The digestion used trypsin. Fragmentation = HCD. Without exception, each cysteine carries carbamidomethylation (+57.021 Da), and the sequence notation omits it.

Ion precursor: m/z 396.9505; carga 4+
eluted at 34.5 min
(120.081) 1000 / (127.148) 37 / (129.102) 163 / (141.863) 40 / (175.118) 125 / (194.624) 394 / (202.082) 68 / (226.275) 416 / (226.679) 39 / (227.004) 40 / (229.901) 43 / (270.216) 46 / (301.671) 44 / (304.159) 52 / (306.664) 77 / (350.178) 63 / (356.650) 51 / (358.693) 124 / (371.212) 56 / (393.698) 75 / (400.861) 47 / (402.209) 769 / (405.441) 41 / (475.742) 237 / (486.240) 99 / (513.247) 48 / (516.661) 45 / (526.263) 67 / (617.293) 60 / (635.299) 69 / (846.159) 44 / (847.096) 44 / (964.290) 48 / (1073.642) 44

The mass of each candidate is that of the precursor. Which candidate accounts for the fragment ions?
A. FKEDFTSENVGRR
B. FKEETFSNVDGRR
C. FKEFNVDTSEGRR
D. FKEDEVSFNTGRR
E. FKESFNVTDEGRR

B.

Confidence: firm
Identified fragments: Imm-F = 120.081; y1 = 175.118; y3++ = 194.624; internal SN = 202.082; y5++ = 301.671; y6-NH3++ = 350.178; y6++ = 358.693; y3-NH3 = 371.212; y7-NH3++ = 393.698; y7++ = 402.209; y8++ = 475.742; y4-NH3 = 486.240; y9++ = 526.263; b5-H2O = 617.293; b5 = 635.299